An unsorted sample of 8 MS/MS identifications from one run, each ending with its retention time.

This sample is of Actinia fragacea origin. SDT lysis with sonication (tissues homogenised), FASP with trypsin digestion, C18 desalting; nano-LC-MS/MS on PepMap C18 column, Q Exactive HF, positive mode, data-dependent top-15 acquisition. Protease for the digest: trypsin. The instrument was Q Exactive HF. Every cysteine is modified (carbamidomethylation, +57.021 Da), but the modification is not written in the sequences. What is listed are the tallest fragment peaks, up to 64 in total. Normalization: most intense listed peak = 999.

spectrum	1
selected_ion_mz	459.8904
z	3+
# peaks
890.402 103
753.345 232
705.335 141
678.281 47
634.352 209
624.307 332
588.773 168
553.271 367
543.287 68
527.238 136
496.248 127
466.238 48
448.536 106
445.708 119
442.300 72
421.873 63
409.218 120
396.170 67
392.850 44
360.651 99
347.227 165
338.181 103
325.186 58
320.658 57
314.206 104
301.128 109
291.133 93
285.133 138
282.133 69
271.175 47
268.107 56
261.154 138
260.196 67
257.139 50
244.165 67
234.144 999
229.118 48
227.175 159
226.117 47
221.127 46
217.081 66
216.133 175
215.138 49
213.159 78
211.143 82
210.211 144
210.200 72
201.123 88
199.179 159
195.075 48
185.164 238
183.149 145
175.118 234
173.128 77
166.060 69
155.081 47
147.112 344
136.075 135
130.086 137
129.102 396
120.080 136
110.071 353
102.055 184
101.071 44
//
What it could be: {"NPIYHEAGSAYR": "99%"}
Peaks accounted for: 102.055 is Imm-E; 110.071 is Imm-H; 136.075 is Imm-Y; 175.118 is y1; 195.075 is b2-NH3; 325.186 is b3; 338.181 is y2; 409.218 is y3; 421.873 is y11^3; 445.708 is y8^2; 496.248 is y4; 527.238 is y9^2; 553.271 is y5; 624.307 is y6; 753.345 is y7; 890.402 is y8
tR = 18.1 min

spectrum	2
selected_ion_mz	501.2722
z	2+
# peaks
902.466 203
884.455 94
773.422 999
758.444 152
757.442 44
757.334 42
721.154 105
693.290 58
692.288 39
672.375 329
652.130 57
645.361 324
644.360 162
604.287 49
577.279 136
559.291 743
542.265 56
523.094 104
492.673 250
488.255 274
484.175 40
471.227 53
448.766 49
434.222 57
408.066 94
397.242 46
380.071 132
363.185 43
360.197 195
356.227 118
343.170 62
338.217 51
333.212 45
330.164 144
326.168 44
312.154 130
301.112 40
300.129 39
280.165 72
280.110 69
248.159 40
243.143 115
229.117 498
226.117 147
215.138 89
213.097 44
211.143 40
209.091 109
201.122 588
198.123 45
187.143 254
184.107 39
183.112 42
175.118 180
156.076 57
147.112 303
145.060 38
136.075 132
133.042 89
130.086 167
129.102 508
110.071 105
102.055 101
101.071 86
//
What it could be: {"VETLAQGQR": "99%"}
Peaks accounted for: 101.071 is Imm-Q; 102.055 is Imm-E; 175.118 is y1; 187.143 is internal TL-CO; 201.122 is a2; 215.138 is internal TL; 229.117 is b2; 312.154 is b3-H2O; 330.164 is b3; 343.170 is y3-NH3; 360.197 is y3; 471.227 is y4-NH3; 488.255 is y4; 542.265 is y5-NH3; 559.291 is y5; 672.375 is y6; 773.422 is y7; 884.455 is y8-H2O; 902.466 is y8
tR = 13.2 min

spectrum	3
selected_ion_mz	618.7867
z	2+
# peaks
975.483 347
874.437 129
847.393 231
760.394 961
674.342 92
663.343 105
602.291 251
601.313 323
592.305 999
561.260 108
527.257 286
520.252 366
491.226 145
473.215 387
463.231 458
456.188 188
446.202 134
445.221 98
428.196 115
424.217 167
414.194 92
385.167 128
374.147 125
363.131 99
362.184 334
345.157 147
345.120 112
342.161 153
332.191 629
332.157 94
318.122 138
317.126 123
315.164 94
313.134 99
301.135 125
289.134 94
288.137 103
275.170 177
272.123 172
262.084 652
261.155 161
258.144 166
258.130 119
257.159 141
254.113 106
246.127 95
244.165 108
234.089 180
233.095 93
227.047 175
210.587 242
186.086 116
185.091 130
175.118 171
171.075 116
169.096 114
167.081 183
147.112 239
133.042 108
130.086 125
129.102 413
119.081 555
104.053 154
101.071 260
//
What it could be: {"TCTNPAPAYGGK": "99%"}
Peaks accounted for: 129.102 is y1-H2O; 130.086 is y1-NH3; 133.042 is Imm-C(cam); 147.112 is y1; 234.089 is a2; 261.155 is y3; 262.084 is b2; 332.157 is internal PAY; 345.120 is b3-H2O; 363.131 is b3; 424.217 is y4; 446.202 is internal PAYGG; 592.305 is y6; 663.343 is y7; 760.394 is y8; 874.437 is y9; 975.483 is y10
tR = 15.3 min

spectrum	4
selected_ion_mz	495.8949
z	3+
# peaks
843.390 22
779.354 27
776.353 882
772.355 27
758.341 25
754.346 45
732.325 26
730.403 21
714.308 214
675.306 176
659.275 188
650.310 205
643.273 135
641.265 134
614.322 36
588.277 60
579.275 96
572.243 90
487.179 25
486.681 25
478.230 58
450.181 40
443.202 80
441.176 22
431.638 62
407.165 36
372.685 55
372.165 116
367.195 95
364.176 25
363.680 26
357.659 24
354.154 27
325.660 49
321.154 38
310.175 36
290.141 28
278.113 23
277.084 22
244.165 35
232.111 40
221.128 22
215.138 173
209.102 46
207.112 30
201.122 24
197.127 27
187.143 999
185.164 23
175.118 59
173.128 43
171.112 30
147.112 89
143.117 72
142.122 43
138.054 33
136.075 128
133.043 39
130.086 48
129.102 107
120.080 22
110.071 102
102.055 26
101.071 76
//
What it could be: {"AYHAESIAM[+15.9949]EGYK": "98%"}
Peaks accounted for: 102.055 is Imm-E; 110.071 is Imm-H; 129.102 is y1-H2O; 130.086 is y1-NH3; 136.075 is Imm-Y; 147.112 is y1; 207.112 is a2; 310.175 is y2; 325.660 is y6-CH4SO^2; 354.154 is b3-H2O; 357.659 is y6^2; 367.195 is y3; 372.165 is b3; 443.202 is b4; 478.230 is y4-H2O; 572.243 is b5; 579.275 is y5-CH4SO; 641.265 is b6-H2O; 643.273 is y5; 650.310 is y6-CH4SO; 659.275 is b6; 714.308 is y6; 754.346 is b7-H2O; 772.355 is b7; 843.390 is b8
tR = 20.7 min

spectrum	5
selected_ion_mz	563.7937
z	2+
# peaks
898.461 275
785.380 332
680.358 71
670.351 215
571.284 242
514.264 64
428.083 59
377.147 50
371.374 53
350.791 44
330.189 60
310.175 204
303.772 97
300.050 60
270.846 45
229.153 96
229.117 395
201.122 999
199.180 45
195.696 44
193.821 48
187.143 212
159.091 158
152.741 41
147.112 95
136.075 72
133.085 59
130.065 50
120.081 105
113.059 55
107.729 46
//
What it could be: {"DLIDVGGFYK": "99%"}
Peaks accounted for: 120.081 is Imm-F; 136.075 is Imm-Y; 147.112 is y1; 201.122 is a2; 229.117 is b2; 310.175 is y2; 514.264 is y4; 571.284 is y5; 785.380 is y7; 898.461 is y8
tR = 63.6 min

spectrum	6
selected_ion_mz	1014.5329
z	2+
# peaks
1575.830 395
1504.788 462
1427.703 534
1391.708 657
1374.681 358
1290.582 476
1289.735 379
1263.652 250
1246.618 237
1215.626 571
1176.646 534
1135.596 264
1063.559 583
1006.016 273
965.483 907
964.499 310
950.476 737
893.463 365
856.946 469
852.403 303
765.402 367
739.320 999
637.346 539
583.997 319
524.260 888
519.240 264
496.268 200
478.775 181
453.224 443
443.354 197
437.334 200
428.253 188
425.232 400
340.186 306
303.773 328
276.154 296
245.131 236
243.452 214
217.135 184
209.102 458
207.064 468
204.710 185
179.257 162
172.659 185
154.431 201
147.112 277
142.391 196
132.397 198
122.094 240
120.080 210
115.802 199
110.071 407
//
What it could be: {"IMAHAIQQAVLLGYNEEK": "99%"}
Peaks accounted for: 110.071 is Imm-H; 147.112 is y1; 209.102 is internal AH; 217.135 is a2; 245.131 is b2; 276.154 is y2; 425.232 is a4; 453.224 is b4; 496.268 is a5; 519.240 is y4; 524.260 is b5; 637.346 is b6; 739.320 is y6; 765.402 is b7; 852.403 is y7; 856.946 is y15^2; 893.463 is b8; 964.499 is b9; 965.483 is y8; 1006.016 is precursor-NH3^2; 1063.559 is b10; 1135.596 is y10; 1176.646 is b11; 1246.618 is y11-NH3; 1263.652 is y11; 1289.735 is b12; 1374.681 is y12-NH3; 1391.708 is y12; 1504.788 is y13; 1575.830 is y14
tR = 51.9 min

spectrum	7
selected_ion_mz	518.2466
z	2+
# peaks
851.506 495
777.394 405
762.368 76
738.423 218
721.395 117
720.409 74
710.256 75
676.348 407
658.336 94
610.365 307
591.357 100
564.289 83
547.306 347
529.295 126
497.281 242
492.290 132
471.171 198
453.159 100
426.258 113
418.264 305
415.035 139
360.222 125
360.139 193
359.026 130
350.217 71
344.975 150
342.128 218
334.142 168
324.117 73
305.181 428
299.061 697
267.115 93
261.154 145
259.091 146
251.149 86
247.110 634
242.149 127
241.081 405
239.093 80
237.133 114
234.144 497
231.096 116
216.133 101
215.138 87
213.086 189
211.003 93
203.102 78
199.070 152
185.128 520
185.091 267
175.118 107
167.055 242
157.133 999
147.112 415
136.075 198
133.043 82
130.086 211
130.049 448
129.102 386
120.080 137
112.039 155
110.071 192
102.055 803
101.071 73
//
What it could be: {"[+42.0106]-SETEELASK": "99%"}
Peaks accounted for: 102.055 is a1; 129.102 is y1-H2O; 130.049 is b1; 130.086 is y1-NH3; 147.112 is y1; 216.133 is y2-H2O; 231.096 is a2; 234.144 is y2; 241.081 is b2-H2O; 259.091 is b2; 305.181 is y3; 342.128 is b3-H2O; 360.139 is b3; 418.264 is y4; 471.171 is b4-H2O; 529.295 is y5-H2O; 547.306 is y5; 658.336 is y6-H2O; 676.348 is y6; 777.394 is y7
Another precursor seems to contribute: AILQIHVNK, charge 2, m/z 518.32; its peaks: 185.128 is b2; 261.154 is y2; 360.222 is y3; 497.281 is y4; 610.365 is y5; 738.423 is y6; 851.506 is y7
tR = 25.8 min

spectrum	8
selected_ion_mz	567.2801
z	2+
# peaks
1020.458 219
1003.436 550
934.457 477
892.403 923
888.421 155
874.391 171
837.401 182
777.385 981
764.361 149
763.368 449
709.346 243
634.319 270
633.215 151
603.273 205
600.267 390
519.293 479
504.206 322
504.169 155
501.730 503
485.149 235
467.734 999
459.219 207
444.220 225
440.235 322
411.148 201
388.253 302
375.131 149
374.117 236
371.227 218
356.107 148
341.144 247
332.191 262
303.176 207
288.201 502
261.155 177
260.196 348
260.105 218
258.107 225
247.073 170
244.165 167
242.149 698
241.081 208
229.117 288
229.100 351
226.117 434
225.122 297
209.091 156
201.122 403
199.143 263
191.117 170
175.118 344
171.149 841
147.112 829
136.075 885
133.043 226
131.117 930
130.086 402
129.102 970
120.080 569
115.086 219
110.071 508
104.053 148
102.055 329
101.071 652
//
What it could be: {"IQEEDMQIK": "99%"}
Peaks accounted for: 101.071 is Imm-Q; 102.055 is Imm-E; 104.053 is Imm-M; 129.102 is y1-H2O; 130.086 is y1-NH3; 147.112 is y1; 225.122 is b2-NH3; 242.149 is b2; 260.196 is y2; 356.107 is internal EED-H2O; 371.227 is y3-NH3; 374.117 is internal EED; 375.131 is internal DMQ; 388.253 is y3; 501.730 is y8-H2O^2; 504.169 is internal EDMQ; 519.293 is y4; 634.319 is y5; 763.368 is y6; 874.391 is y7-H2O; 892.403 is y7; 1003.436 is y8-NH3; 1020.458 is y8
tR = 25.0 min